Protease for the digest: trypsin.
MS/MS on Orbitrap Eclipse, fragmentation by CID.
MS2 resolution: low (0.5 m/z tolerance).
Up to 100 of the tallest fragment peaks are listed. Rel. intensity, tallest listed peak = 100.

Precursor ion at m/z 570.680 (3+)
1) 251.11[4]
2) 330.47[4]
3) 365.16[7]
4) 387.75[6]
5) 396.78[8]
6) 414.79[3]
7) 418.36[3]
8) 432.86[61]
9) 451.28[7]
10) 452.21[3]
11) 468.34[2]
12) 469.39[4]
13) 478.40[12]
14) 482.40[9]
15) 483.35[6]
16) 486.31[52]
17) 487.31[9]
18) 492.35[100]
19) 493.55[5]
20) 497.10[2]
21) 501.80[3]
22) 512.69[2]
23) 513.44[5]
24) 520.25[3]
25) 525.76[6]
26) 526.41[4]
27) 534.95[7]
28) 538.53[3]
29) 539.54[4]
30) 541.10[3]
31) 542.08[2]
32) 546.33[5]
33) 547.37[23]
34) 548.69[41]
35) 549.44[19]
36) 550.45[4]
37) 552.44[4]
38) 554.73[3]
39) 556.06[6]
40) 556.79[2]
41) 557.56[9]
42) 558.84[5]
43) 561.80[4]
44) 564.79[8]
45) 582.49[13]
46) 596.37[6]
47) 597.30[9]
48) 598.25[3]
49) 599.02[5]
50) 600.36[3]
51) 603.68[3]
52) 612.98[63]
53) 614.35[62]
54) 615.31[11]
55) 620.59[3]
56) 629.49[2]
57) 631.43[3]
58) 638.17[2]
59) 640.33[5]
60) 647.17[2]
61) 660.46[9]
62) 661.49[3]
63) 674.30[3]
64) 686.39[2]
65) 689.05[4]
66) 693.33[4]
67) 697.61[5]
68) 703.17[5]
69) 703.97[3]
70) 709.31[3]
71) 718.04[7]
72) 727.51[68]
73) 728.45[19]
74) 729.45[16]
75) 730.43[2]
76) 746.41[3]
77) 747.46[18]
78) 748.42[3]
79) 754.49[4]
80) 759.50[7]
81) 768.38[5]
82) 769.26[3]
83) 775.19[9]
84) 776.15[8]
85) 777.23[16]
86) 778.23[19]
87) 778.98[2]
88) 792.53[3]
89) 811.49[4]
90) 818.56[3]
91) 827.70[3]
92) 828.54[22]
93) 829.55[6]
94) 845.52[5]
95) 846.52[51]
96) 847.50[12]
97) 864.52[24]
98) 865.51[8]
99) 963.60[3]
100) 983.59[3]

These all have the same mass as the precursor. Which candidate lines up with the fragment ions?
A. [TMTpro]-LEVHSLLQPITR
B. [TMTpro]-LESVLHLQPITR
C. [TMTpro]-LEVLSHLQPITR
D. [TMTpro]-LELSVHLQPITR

[TMTpro]-LELSVHLQPITR, option D. The number of matched b and y ions is 14 for A, 18 for B, 18 for C and 21 for D.

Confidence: 99%
Peak annotations:
486.31: y4
614.35: y5
727.51: y6
864.52: y7
432.86: y7^2+
963.60: y8
482.40: y8^2+
582.49: y10^2+
418.36: b1
547.37: b2
660.46: b3
747.46: b4
846.52: b5
983.59: b6
492.35: b6^2+
548.69: b7^2+
612.98: b8^2+
468.34: y4-18
596.37: y5-18
597.30: y5-17
828.54: b5-18
487.31: y4 isotope
598.25: y5-17 isotope
615.31: y5 isotope
728.45: y6 isotope
748.42: b4 isotope
829.55: b5-18 isotope
847.50: b5 isotope
865.51: y7 isotope